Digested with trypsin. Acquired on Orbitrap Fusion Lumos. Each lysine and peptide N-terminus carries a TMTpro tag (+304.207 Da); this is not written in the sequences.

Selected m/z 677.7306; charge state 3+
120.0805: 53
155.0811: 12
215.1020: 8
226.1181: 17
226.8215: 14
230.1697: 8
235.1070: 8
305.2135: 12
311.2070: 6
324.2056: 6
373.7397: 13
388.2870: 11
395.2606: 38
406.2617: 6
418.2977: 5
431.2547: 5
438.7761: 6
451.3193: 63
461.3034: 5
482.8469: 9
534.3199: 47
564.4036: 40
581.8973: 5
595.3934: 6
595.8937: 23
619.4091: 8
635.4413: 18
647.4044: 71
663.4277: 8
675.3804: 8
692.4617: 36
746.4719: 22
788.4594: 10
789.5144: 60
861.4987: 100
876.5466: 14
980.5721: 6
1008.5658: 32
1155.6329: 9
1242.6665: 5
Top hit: TGAIVDFFSPGALK 0.99
PTMs: only the fixed ones; Molecular formula: C83[13C]14H153N17[15N]4O25; Precursor mass error: +0.1 ppm; Matched intensity: 83%; Residues whose order the peaks leave open: G2-A3
Peaks accounted for: F immonium 120.08 | internal-PG 155.08 | internal-VD 215.10 | internal-PGA 226.12 | internal-FS 235.11 | intact tag 305.21 | y5++ 395.26 | b1+ 406.26 | y6++ 438.78 | y1+ 451.32 | b3+ 534.32 | y2+ 564.40 | a4+ 619.41 | y3+ 635.44 | b4+ 647.40 | y4+ 692.46 | b5+ 746.47 | y5+ 789.51 | b6+ 861.50 | y6+ 876.55 | a7+ 980.57 | b7+ 1008.57 | b8+ 1155.63 | b9+ 1242.67